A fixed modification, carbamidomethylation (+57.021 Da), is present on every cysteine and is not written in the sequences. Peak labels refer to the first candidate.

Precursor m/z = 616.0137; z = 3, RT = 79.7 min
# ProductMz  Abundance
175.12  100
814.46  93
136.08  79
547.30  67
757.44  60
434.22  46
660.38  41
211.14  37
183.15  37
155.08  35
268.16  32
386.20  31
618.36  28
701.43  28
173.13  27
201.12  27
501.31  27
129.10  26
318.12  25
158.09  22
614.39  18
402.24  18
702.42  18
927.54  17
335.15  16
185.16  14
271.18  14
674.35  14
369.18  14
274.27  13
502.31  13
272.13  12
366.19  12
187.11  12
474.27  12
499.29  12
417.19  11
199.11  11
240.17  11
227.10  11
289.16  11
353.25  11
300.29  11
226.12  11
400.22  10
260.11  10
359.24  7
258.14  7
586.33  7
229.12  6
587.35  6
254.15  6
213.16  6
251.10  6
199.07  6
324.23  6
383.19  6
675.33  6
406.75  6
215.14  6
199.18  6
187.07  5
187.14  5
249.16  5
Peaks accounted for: immonium Y at 136.08 | int. GP at 155.08 | y1-NH3 at 158.09 | y1 at 175.12 | int. PL-CO at 183.15 | int. IV-CO at 185.16 | int. DL-CO at 201.12 | int. PL at 211.14 | int. IV at 213.16 | int. DL at 229.12 | int. YS at 251.10 | b2-NH3 at 254.15 | int. SGL at 258.14 | int. VC at 260.11 | int. IGP at 268.16 | b2 at 271.18 | y2-NH3 at 318.12 | int. PLI at 324.23 | y2 at 335.15 | b6-H2O^2 at 366.19 | b3-NH3 at 369.18 | b3 at 386.20 | int. K(carb)DL at 400.22 | y3-NH3 at 417.19 | y3 at 434.22 | b4 at 499.29 | y4 at 547.30 | y5 at 660.38 | y6 at 757.44 | y7 at 814.46 | y8 at 927.54
Putative peptide: VK(carb)DLYSGLIGPLIVCR
How sure: probable
Other possibilities: (carb)-VKDLYSGLIGPLIVCR, unlikely
Localization is not certain.
Monoisotopic mass: 1845.0182 Da
Share of listed intensity explained: 69%
Bonds covered: 11 of 15
Protein: Ceruloplasmin (CP, A0A6J0AHM4)
Residues: 883-898
Measured neutral mass: 1845.019 Da
Order not fixed by the main ion series: V1-K2, Y5-L8

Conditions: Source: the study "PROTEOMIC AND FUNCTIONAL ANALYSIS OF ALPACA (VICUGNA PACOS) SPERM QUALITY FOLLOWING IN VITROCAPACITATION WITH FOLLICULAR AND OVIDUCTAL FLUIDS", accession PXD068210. The sample originates from Vicugna pacos. Conditions of this sample: material: follicular fluid; time: preovulatory (7-9 mm follicles). Proteins were digested with trypsin. Instrument: Q Exactive (fragmentation by HCD).